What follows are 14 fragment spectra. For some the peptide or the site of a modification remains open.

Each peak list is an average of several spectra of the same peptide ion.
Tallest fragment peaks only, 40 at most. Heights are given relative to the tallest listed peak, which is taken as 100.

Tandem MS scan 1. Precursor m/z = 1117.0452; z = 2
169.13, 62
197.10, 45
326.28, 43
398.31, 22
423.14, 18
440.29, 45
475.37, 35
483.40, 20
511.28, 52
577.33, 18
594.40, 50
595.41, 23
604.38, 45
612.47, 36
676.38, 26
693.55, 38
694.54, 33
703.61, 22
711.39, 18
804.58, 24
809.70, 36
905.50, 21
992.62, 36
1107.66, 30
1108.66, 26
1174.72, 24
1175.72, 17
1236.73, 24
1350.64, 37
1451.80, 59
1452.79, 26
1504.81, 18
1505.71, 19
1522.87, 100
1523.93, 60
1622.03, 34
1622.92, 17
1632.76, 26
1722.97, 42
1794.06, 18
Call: PVENATVATNEDSTTVENTLK
Confidence: 98%
Modifications: none
Explained peaks:
a2: 169.13
b2: 197.10
b3: 326.28
b4-NH3: 423.14
b4: 440.29
y4: 475.37
a5: 483.40
b5: 511.28
b6-H2O: 594.40
y5: 604.38
b6: 612.47
b7-H2O: 693.55
y6: 703.61
b7: 711.39
y7: 804.58
y8: 905.50
y9: 992.62
y10: 1107.66
y11: 1236.73
y12: 1350.64
y13: 1451.80
y13+i: 1452.79
y14-H2O: 1504.81
y14-NH3: 1505.71
y14: 1522.87
y14+i: 1523.93
y15: 1622.03
y15+i: 1622.92
y16: 1722.97
y17: 1794.06

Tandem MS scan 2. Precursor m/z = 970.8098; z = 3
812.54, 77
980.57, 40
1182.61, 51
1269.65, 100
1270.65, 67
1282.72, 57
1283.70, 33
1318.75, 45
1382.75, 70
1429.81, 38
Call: RDEAINLLGADNFVISSDTQQM[Oxidation]ESLK
Confidence: 90%
Modifications: oxidation on M22
Explained peaks:
b7: 812.54
y8: 980.57
y10: 1182.61
y11: 1269.65
y11+i: 1270.65
b12 or b23²⁺: 1282.72
y12: 1382.75
b13: 1429.81

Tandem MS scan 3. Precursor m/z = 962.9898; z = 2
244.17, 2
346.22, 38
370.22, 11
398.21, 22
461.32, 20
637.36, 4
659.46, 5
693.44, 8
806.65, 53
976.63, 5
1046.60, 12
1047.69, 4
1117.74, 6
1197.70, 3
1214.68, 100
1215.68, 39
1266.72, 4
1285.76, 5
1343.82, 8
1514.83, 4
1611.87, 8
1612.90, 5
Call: LSLPGDGAPAASTQVVN[Deamidated]GGGR
Confidence: 90%
Modifications: deamidation on N17
Explained peaks:
y4: 346.22
y5: 461.32
y7: 659.46
b8-H2O: 693.44
y18²⁺: 806.65
y11: 1046.60
y11+i: 1047.69
y12: 1117.74
y13-NH3: 1197.70
y13: 1214.68
y13+i: 1215.68
b14: 1266.72
y14: 1285.76
y17: 1514.83
y18: 1611.87
y18+i: 1612.90

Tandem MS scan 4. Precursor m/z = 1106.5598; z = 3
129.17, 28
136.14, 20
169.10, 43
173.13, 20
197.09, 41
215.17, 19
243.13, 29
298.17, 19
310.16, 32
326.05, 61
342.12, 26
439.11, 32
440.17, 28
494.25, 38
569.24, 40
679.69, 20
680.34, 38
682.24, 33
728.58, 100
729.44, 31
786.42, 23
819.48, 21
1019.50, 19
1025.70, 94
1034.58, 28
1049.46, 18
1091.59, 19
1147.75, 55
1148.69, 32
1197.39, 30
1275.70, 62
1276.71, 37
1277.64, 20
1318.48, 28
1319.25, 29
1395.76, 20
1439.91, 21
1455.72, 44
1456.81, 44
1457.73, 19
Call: N[Deamidated]GAPVEINQVLNN[Deamidated]GLLVDPHDQNAIADALYK
Confidence: 50%
Not ruled out: N[Deamidated]GAPVEINQVLNNGLLVDPHDQN[Deamidated]AIADALYK [20%]; N[Deamidated]GAPVEINQVLNNGLLVDPHDQ[Deamidated]NAIADALYK [15%]
Too few site-determining ions to place the modification firmly.
Explained peaks for the leading candidate:
y1-H2O: 129.17
immonium Y: 136.14
b2: 173.13
y2: 310.16
y4: 494.25
b6: 569.24
y12²⁺: 679.69
y6: 680.34
b7: 682.24
y28³⁺ or y19-H2O²⁺: 1025.70
y19²⁺: 1034.58
y29³⁺ or b20²⁺: 1049.46
y20²⁺: 1091.59
y22²⁺: 1197.39
y24²⁺: 1318.48
y26²⁺: 1439.91
y13: 1455.72
y13+i: 1456.81

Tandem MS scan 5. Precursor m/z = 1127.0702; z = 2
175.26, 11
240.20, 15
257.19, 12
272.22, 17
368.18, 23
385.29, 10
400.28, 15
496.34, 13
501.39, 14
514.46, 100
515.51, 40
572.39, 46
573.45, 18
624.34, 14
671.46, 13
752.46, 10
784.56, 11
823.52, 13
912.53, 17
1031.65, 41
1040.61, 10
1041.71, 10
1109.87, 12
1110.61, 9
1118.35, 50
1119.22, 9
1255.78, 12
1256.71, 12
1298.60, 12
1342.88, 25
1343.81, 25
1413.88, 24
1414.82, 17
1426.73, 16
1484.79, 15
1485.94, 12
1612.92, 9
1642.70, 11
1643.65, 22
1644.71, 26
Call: QQQQQQAASSQQQLVATQPR
Confidence: 99%
Modifications: none
Explained peaks:
y1: 175.26
b2-NH3: 240.20
b2: 257.19
y2: 272.22
b3-NH3: 368.18
b3: 385.29
y3: 400.28
b4-NH3: 496.34
y4: 501.39
y5: 572.39
y5+i: 573.45
b5-NH3: 624.34
y6: 671.46
b6-NH3: 752.46
y7: 784.56
b7-NH3: 823.52
y8: 912.53
y9: 1040.61
parent-H2O²⁺: 1118.35
y11: 1255.78
y12: 1342.88
y12+i: 1343.81
y13: 1413.88
y13+i: 1414.82
y14: 1484.79
y14+i: 1485.94
y15: 1612.92

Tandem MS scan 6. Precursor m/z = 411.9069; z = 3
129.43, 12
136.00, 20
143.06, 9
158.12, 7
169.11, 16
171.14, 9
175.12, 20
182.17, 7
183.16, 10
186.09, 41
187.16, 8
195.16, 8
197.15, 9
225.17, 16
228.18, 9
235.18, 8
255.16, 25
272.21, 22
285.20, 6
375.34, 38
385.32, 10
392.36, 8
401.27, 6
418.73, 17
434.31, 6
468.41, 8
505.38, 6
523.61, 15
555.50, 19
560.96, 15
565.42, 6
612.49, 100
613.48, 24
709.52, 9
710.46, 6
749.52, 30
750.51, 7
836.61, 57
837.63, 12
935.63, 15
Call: LGQVSHGGLLPR
Confidence: 99%
Modifications: none
Explained peaks:
y1-NH3: 158.12
b2: 171.14
y1: 175.12
y2-NH3: 255.16
y2: 272.21
y7²⁺: 375.34
y3: 385.32
y8²⁺: 418.73
y10-H2O²⁺: 523.61
y5: 555.50
y11²⁺: 560.96
y6: 612.49
y6+i: 613.48
y7: 749.52
y7+i: 750.51
y8: 836.61
y8+i: 837.63
y9: 935.63

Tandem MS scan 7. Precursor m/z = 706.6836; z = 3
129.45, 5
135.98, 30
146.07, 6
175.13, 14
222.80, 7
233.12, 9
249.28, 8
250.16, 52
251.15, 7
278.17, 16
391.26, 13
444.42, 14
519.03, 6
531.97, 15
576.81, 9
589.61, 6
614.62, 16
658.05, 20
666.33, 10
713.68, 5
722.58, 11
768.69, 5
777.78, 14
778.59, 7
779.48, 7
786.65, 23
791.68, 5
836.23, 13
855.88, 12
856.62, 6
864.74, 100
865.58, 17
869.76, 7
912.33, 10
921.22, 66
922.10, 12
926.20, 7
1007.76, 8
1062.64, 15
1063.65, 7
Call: NYLGVQEHDGELFGDIRR
Confidence: 99%
Modifications: none
Explained peaks:
immonium Y: 135.98
y1: 175.13
y3²⁺: 222.80
a2: 250.16
b2: 278.17
b3: 391.26
y3: 444.42
y9²⁺: 531.97
y15³⁺: 576.81
y10²⁺: 589.61
y16³⁺: 614.62
y11²⁺: 658.05
y12²⁺: 722.58
y13²⁺: 786.65
y14²⁺: 836.23
y15²⁺: 864.74
y16²⁺: 921.22
y9: 1062.64
y9+i: 1063.65

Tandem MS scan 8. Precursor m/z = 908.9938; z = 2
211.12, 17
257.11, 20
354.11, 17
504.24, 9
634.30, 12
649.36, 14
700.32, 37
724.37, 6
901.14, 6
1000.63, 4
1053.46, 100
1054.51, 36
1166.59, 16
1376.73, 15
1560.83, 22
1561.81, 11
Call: QQPSPLLPQQPVVEEK
Confidence: 90%
Modifications: none
Explained peaks:
b2: 257.11
b3: 354.11
y4: 504.24
b6-NH3: 634.30
y6: 700.32
y13-NH3²⁺: 724.37
y9: 1053.46
y9+i: 1054.51
y10: 1166.59
y12: 1376.73
y14: 1560.83
y14+i: 1561.81

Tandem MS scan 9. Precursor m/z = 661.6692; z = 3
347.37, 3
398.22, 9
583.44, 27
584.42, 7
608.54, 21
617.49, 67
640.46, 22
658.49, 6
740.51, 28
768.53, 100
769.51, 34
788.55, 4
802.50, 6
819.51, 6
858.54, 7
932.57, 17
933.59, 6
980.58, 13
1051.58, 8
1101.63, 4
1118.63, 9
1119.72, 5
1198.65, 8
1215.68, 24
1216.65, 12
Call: LRDPTGQPDANNSPPYLK
Confidence: 90%
Modifications: none
Explained peaks:
b5: 583.44
b5+i: 584.42
y11²⁺: 608.54
y5: 617.49
b6: 640.46
a7: 740.51
b7: 768.53
b7+i: 769.51
y8: 932.57
y8+i: 933.59
b9: 980.58
b10: 1051.58
y10-NH3: 1101.63
y10: 1118.63
y10+i: 1119.72
y11-NH3: 1198.65
y11: 1215.68
y11+i: 1216.65

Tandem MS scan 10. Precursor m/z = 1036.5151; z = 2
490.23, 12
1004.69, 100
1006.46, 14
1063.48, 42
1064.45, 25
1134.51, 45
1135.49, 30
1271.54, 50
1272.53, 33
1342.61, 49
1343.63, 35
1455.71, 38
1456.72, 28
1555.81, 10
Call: M[Oxidation]ADALVIAHAGGSALWESTR
Confidence: 90%
Modifications: oxidation on M1
Explained peaks:
a5: 490.23
y9: 1006.46
y10: 1063.48
y10+i: 1064.45
y11: 1134.51
y11+i: 1135.49
y12: 1271.54
y12+i: 1272.53
y13: 1342.61
y13+i: 1343.63
y14: 1455.71
y14+i: 1456.72

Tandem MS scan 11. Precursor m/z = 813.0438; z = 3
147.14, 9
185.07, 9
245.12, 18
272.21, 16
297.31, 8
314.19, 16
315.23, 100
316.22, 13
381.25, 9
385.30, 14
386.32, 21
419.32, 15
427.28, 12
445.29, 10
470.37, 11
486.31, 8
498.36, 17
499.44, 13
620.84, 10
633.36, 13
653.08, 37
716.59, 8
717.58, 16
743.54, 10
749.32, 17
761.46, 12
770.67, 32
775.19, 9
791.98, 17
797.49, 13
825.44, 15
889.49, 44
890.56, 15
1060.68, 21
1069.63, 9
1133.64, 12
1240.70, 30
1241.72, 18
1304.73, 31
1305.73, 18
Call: RAGSGGM[Oxidation]QQPM[Oxidation]PM[Oxidation]GSQQQIFPR
Confidence: 90%
Modifications: oxidation on M7, oxidation on M11 and oxidation on M13
Explained peaks:
y2: 272.21
b8²⁺: 381.25
y3: 419.32
b9²⁺: 445.29
b6: 486.31
b7: 633.36
y11²⁺: 653.08
y12-H2O²⁺ or b14²⁺: 717.58
b8 or b15²⁺: 761.46
y13²⁺: 775.19
b16²⁺: 825.44
b9 or b17²⁺: 889.49
y9: 1060.68
b11: 1133.64
y11: 1304.73
y11+i: 1305.73

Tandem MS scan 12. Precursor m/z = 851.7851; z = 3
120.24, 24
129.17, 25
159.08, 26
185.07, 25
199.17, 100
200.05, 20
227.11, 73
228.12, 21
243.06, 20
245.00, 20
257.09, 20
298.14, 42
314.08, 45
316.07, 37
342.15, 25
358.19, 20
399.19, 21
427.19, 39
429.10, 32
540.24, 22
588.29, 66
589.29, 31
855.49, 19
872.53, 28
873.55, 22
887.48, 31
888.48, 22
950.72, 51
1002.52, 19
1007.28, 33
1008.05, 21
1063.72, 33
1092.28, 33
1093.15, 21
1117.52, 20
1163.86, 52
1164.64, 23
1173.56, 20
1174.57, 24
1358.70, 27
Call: LLAELLDEALLNAGN[Deamidated]N[Deamidated]GNKPSLSGK
Confidence: 60%
Not ruled out: LLAELLDEALLN[Deamidated]AGNN[Deamidated]GNKPSLSGK [10%]; LLAELLDEALLNAGN[Deamidated]NGN[Deamidated]KPSLSGK [10%]; LLAELLDEALLNAGNN[Deamidated]GN[Deamidated]KPSLSGK [10%]
Too few site-determining ions to place the modification firmly.
Explained peaks for the leading candidate:
a2: 199.17
b2: 227.11
b3: 298.14
a4: 399.19
b4: 427.19
b5: 540.24
y6: 588.29
y6+i: 589.29
y9: 887.48
y9+i: 888.48
y19²⁺: 950.72
y10: 1002.52
y20²⁺: 1007.28
y21²⁺: 1063.72
y11: 1117.52
y23²⁺: 1163.86
y12: 1174.57

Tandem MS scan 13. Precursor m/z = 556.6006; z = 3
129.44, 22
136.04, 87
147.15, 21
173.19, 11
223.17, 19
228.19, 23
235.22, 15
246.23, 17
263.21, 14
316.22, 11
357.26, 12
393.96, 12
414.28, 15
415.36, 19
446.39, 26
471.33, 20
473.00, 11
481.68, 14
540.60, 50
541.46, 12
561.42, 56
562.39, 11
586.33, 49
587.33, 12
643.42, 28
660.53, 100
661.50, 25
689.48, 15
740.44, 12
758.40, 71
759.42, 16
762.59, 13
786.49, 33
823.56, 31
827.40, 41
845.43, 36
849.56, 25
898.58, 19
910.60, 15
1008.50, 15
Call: REAGGDGDSYVDSLVK
Confidence: 99%
Modifications: none
Explained peaks:
immonium Y: 136.04
y1: 147.15
y2-H2O: 228.19
y2: 246.23
b3: 357.26
b4: 414.28
y4: 446.39
b5: 471.33
y5: 561.42
y5+i: 562.39
b6: 586.33
b6+i: 587.33
b7 or y6-NH3: 643.42
y6: 660.53
y6+i: 661.50
b8: 758.40
b8+i: 759.42
y7: 823.56
b9-H2O: 827.40
b9: 845.43
y8: 910.60
b10: 1008.50

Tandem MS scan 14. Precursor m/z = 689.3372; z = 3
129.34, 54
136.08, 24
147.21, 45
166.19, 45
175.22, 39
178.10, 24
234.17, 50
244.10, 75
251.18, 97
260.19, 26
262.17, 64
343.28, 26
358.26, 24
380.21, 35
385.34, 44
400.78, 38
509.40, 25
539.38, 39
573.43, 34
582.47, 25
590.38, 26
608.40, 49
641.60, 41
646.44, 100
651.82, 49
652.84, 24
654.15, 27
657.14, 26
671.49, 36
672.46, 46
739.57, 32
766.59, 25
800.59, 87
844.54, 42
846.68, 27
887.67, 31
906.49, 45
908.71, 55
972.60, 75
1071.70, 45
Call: LHEEVMQQVGDARPVDDK
Confidence: 99%
Modifications: none
Explained peaks:
y1: 147.21
b2: 251.18
y2: 262.17
y10³⁺: 358.26
b3: 380.21
y11³⁺ or y7²⁺: 400.78
b4: 509.40
y5: 573.43
b5-H2O: 590.38
b5: 608.40
y17³⁺: 651.82
b6: 739.57
y7: 800.59
y16²⁺: 908.71
y9: 972.60
y10: 1071.70

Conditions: Organism: Zea mays. The peptide ions were fragmented by HCD. Fragments were measured at unit resolution, so match them within 0.5 m/z.